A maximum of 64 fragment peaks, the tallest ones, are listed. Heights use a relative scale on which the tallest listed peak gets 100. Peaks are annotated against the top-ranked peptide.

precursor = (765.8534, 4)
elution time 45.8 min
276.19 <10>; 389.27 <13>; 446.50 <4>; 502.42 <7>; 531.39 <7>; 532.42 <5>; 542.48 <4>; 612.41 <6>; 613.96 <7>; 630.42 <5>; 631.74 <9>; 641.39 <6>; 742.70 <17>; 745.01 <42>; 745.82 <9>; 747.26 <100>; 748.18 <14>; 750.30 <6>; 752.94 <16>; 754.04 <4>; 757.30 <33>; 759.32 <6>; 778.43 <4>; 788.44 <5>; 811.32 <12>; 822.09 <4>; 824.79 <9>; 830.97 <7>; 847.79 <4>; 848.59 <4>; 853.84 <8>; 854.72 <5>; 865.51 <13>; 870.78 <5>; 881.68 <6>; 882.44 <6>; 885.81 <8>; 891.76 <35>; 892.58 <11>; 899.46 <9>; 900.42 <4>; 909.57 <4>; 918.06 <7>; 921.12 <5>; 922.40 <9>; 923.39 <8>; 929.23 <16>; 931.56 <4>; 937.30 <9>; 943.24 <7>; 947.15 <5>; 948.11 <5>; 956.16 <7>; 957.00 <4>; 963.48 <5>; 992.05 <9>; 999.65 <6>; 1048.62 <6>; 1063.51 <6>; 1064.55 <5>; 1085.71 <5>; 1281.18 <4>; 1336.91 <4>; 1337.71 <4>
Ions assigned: 276.19 -> y(2); 389.27 -> y(3); 502.42 -> y(4); 630.42 -> y(5); 891.76 -> y(7); 1063.51 -> y(9); 956.16 -> y(15)++; 865.51 -> b(8); 830.97 -> b(15)++; 918.06 -> b(16)++; 999.65 -> b(17)++; 1085.71 -> b(19)++; 1336.91 -> b(23)++; 612.41 -> y(5)-H2O; 892.58 -> y(7) 13C; 1064.55 -> y(9) 13C
Assignment: SM[+15.9949]LSLESTTLAAQHC[+71.0371]C[+71.0371]YGDNM[+15.9949]QLITR, strong
Source protein: Isthmin-1 (Ism1, A2ATD1)

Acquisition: Sample from Mus musculus. Recombinant His-tagged mouse ISM1 protein, purified; LC-MS on an Agilent 6220 time-of-flight instrument. Conditions of this sample: material: purified recombinant protein (ISM1-His); genotype: recombinant His-tagged Ism1; method: LC-MS, 6220 time-of-flight. The peptides result from digestion with trypsin. The fragments were produced by CID. The fragment scans are low resolution (about ±0.5 m/z).